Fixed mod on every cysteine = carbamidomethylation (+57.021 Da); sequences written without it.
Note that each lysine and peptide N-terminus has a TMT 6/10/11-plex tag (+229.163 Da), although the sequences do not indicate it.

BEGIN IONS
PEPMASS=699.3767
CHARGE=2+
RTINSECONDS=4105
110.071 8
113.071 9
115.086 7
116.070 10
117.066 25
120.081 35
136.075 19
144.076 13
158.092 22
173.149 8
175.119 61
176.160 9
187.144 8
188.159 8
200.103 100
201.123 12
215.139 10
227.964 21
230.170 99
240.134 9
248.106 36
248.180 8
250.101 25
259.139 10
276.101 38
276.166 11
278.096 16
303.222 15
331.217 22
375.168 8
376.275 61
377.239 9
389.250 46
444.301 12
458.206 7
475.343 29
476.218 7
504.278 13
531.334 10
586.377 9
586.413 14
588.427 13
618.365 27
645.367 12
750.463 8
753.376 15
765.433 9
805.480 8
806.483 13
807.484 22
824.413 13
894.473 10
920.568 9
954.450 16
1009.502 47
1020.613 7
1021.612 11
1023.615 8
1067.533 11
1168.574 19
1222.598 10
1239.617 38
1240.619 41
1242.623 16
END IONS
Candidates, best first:
1. TLSSFEDLTR | 0.99
PTMs: only the fixed ones
Precursor mass error: -0.9 ppm
Intensity explained: 37%
Cleavages seen: 9 of 9
Neutral mass: 1396.739 Da
Termini: one end was not made by the enzyme
Order taken from the database: none
Marked peaks: 175.119: y1 | 276.166: y2 | 389.250: y3 | 504.278: y4 | 954.450: y8 | 1067.533: y9 | 331.217: b1 | 444.301: b2 | 531.334: b3 | 618.365: b4 | 765.433: b5 | 894.473: b6 | 1009.502: b7 | 158.092: y1-NH3 | 259.139: y2-NH3 | 303.222: a1 | 120.081: imm F | 230.170: whole tag

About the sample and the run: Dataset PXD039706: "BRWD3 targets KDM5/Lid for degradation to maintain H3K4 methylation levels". Sample species: Drosophila melanogaster. Sample conditions: material: embryos; time: 18-24 h after egg laying; extract: anti-HA immunoprecipitation; mixed conditions: BRWD3-HA IP and Oregon-R control IP, 3 replicates each. Cleaved with trypsin. Instrument used: Orbitrap Fusion. Fragmentation used: HCD.